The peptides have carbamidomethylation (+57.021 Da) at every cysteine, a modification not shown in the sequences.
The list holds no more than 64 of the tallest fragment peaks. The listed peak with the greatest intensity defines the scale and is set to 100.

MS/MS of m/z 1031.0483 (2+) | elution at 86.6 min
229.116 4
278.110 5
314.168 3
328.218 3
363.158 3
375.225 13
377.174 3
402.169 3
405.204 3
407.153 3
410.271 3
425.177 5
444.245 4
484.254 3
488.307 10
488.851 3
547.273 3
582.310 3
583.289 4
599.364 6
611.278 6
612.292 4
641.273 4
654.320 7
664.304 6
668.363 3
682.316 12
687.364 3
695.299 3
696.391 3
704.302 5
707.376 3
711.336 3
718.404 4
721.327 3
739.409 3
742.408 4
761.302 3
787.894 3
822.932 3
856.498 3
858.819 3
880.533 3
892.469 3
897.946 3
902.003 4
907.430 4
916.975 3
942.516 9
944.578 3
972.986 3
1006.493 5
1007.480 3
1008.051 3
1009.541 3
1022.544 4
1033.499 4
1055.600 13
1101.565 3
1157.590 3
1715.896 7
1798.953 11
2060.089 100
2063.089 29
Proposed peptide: VYNFSAGPAVLPEEVLKEV - very likely, 90%
Mass error: -0.5 ppm
Precursor neutral mass: 2060.082 Da
Termini: one end was not made by the enzyme
Order not fixed by the main ion series: V1-Y2, N3-S5, G7-A9, P12-V15, K17-V19
Peak annotations: y2-18 (229.116), y3 (375.225), internal-YNF (425.177), y4 (488.307), a5 (583.289), b5 (611.278), a6 (654.320), b6-18 (664.304), b6 (682.316), internal-PEEVLK (696.391), b7-18 (721.327), b9 (907.430), y8 (942.516), y18-17(2+) (972.986), b10 (1006.493), p-17(2+) (1022.544), y9 (1055.600), b11-18 (1101.565), y17 (1798.953)

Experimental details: Proteins were subjected to digestion with trypsin.